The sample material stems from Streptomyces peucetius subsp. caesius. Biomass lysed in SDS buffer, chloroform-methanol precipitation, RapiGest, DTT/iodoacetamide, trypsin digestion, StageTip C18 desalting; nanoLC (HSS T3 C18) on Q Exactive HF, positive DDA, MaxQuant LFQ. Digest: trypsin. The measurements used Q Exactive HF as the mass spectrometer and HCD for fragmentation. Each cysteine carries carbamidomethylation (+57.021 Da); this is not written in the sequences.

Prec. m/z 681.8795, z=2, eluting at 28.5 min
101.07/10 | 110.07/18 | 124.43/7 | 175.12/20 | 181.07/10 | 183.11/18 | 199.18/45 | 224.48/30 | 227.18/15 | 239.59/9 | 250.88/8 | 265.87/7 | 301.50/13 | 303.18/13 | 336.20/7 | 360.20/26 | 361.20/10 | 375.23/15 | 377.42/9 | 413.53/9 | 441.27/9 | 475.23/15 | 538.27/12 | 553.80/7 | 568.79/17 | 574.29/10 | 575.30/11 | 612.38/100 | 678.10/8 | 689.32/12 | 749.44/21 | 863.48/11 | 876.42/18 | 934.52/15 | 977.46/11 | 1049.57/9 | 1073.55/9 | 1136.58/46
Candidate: ILSDANHPLVQR
Probability: 99%
Theoretical neutral mass: 1361.7415 Da
Intensity explained: 55%
Bonds covered: 8 of 11
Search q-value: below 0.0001
Organism: Streptomyces peucetius
Peak annotations: 101.07 -> immonium Q; 110.07 -> immonium H; 175.12 -> y1; 199.18 -> a2; 227.18 -> b2; 303.18 -> y2; 375.23 -> y6 2+; 568.79 -> y10 2+; 612.38 -> y5; 749.44 -> y6; 863.48 -> y7; 934.52 -> y8; 1049.57 -> y9; 1136.58 -> y10